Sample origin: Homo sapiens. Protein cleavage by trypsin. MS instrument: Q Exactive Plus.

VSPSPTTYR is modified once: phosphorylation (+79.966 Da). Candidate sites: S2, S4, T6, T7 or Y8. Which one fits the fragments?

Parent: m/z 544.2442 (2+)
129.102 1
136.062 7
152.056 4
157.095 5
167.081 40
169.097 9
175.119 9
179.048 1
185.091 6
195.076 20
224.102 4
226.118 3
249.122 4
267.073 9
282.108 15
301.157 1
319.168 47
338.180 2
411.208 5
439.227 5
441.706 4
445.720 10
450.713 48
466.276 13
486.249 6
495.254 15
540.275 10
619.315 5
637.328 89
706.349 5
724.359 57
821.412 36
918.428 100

b2+ at 267.073, y6+ at 724.359 and y7+ at 821.412: consistent with S2, not with S4. Evidence: y5++ at 319.168, y5+ at 637.328 and y6+ at 724.359. Fits S2. Does not fit T6. Ion(s) y5++ at 319.168, y5+ at 637.328 and y6+ at 724.359: match for S2, no match for T7. Answer: S2 (VS(+79.97)PSPTTYR).

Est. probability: 99%
Peak annotations:
y1+	175.119
y2+	338.180
y3+	439.227
y4+	540.275
y5+	637.328
y5++	319.168
y6+	724.359
y7+	821.412
y7++	411.208
b2+	267.073
y5-H2O+	619.315
y6-H2O+	706.349
y8-H3PO4++	445.720
b2-H3PO4+	169.097
p-H3PO4++	495.254
internal PS-CO	157.095
internal PS-H2O	167.081
internal PS	185.091